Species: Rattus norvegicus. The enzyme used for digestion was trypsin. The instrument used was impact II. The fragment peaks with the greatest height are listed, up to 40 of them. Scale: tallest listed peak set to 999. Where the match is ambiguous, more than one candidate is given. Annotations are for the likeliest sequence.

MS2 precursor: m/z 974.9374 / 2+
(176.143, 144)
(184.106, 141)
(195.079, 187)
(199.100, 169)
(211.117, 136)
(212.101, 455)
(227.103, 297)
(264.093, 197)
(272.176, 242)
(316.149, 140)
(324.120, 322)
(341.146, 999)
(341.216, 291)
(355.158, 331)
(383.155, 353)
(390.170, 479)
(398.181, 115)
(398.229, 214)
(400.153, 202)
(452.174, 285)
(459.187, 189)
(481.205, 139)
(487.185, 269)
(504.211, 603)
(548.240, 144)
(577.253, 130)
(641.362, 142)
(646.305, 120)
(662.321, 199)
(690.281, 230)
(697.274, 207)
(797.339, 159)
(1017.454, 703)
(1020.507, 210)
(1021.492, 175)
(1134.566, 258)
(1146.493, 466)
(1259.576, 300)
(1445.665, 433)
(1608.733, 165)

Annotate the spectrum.
m/z 662.321: y5
m/z 1017.454: y8
m/z 1146.493: y9
m/z 1259.576: y10
m/z 1445.665: y11
m/z 1608.733: y12
m/z 212.101: b2
m/z 341.146: b3
m/z 504.211: b4
m/z 690.281: b5
m/z 195.079: b2-NH3
m/z 324.120: b3-NH3
m/z 487.185: b4-NH3
m/z 184.106: a2

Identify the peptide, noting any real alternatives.
NPEYWLEPEEFNPER
Probability correct: 98%
Not ruled out: none found

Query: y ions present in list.
y5, y8, y9, y10, y11 and y12.

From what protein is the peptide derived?
Cytochrome P450 3A18 (Cyp3a18, Q64581), residues 404 to 418.

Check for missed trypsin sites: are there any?
None.